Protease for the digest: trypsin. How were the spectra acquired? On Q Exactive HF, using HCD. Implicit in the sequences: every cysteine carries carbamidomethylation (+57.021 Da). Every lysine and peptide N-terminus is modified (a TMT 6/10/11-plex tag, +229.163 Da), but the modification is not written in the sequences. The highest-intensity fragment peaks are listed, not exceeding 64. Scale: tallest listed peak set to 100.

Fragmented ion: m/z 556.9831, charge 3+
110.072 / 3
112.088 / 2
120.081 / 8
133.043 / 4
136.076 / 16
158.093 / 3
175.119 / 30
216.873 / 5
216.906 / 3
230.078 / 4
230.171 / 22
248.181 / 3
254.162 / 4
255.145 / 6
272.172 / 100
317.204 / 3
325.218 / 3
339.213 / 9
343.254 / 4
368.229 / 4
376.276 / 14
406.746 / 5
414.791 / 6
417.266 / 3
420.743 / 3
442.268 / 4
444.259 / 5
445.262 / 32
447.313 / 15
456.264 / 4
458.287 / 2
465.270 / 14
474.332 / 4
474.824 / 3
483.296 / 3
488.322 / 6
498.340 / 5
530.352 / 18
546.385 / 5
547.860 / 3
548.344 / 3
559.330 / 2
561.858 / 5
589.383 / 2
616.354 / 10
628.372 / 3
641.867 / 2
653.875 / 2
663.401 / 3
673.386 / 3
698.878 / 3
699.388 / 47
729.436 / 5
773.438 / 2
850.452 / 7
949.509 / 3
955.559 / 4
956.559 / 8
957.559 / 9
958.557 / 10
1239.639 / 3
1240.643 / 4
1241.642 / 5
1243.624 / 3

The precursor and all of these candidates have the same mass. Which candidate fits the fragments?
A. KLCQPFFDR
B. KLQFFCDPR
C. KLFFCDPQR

B - KLQFFCDPR. The number of matched b and y ions is 1 for A, 7 for B and 1 for C.

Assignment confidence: 99%
Annotation: 272.172: y2; 699.388: b7(2+); 175.119: y1; 230.171: cleaved tag; 120.081: imm. F; 414.791: b3(2+); 255.145: y2-NH3; 488.322: b4(2+); 561.858: b5(2+); 133.043: imm. C(cam); 254.162: y2-H2O; 158.093: y1-NH3; 641.867: b6(2+); 112.088: imm. R-NH3